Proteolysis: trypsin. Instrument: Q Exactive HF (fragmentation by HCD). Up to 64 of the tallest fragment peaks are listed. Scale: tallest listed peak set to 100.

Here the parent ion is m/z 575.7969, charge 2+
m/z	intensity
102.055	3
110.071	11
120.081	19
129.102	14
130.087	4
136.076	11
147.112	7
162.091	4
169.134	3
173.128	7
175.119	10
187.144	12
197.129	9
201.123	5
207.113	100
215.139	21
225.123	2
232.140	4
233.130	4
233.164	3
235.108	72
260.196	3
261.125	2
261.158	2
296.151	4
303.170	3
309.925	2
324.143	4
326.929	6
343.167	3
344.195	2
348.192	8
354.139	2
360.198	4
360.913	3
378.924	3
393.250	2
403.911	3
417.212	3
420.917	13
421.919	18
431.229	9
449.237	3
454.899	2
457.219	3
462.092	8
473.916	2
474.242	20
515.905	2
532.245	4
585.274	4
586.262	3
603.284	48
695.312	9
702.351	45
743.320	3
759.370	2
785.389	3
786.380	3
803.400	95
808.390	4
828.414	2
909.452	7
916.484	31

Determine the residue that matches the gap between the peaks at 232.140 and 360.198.
Observed difference: 128.058. Matching residue: glutamine (Q). Residue mass: 128.059.

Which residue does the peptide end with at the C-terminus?
The residue is arginine (R).

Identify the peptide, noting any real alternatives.
SFITVENQGR
Estimated confidence: 0.99
Runners-up: none in contention

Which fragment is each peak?
102.055 (immonium E) | 120.081 (immonium F) | 173.128 (TV-CO internal) | 175.119 (y1) | 187.144 (IT-CO internal) | 197.129 (IT-H2O internal) | 201.123 (TV internal) | 207.113 (a2) | 215.139 (IT internal) | 232.140 (y2) | 233.164 (FI-CO internal) | 235.108 (b2) | 261.158 (FI internal) | 348.192 (b3) | 360.198 (y3) | 431.229 (b4-H2O) | 449.237 (b4) | 457.219 (y4-NH3) | 474.242 (y4) | 585.274 (y5-H2O) | 586.262 (y5-NH3) | 603.284 (y5) | 702.351 (y6) | 785.389 (y7-H2O) | 786.380 (y7-NH3) | 803.400 (y7) | 916.484 (y8)

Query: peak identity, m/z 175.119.
m/z 175.119 represents y1, namely the last residue (R), charge 1+.

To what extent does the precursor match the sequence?
That is an error of +1.2 ppm, since the calculated m/z is 575.7962.

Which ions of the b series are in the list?
b2, b3 and b4.

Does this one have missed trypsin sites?
Zero missed sites.